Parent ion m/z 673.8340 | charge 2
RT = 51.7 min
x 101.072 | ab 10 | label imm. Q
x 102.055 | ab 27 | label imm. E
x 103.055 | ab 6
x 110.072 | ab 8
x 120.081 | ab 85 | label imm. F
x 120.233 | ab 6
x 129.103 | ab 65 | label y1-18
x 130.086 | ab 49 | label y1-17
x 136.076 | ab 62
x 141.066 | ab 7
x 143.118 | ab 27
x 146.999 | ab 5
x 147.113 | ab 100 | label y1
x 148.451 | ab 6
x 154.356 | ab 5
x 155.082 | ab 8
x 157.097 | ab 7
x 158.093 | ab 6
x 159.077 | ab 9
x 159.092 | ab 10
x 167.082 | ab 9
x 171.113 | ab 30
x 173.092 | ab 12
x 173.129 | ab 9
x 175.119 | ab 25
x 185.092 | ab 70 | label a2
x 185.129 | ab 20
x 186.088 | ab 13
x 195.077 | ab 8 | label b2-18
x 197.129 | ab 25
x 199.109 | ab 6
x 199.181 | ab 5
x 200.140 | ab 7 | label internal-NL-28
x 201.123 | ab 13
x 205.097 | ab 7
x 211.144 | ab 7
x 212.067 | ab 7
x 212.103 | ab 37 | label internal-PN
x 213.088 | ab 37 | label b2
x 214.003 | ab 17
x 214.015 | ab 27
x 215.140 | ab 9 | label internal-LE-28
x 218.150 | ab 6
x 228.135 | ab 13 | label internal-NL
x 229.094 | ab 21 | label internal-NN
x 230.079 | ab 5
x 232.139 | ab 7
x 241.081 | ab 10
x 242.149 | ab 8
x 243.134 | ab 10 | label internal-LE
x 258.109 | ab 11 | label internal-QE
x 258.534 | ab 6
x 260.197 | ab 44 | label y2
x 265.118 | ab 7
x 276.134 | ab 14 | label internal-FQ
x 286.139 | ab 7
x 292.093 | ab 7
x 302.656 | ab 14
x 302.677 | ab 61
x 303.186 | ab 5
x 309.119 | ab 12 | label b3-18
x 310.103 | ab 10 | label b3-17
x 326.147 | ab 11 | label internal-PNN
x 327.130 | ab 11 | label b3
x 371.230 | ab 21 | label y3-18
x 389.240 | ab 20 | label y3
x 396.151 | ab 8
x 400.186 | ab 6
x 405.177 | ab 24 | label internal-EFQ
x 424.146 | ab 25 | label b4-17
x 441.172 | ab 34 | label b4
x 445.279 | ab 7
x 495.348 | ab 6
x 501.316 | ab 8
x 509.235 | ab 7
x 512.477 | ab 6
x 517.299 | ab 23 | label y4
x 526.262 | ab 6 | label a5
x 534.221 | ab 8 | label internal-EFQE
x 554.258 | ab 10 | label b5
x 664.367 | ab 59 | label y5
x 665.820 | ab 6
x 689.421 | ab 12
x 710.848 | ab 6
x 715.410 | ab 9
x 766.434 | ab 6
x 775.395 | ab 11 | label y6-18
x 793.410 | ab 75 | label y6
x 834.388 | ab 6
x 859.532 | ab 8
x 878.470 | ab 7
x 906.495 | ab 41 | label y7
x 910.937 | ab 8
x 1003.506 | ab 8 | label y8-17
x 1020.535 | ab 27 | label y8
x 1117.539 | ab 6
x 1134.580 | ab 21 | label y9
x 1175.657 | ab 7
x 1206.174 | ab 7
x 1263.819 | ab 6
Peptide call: DPNNLEFQEIK
Match confidence: 0.99
Mods: none | Chemical formula: C59H91N15O21 | Calculated mass: 1345.6514 Da | Precursor error: +1.5 ppm | Bonds covered: 9 of 10 | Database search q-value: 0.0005 | Neutral mass: 1345.653 Da

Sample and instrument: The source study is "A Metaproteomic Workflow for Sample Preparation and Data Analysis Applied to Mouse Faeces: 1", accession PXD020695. Conditions of this sample: organism: mouse gut metagenome; material: faeces. For digestion, trypsin was used. Mass spectrometer: Q Exactive HF. Fragmentation method: HCD.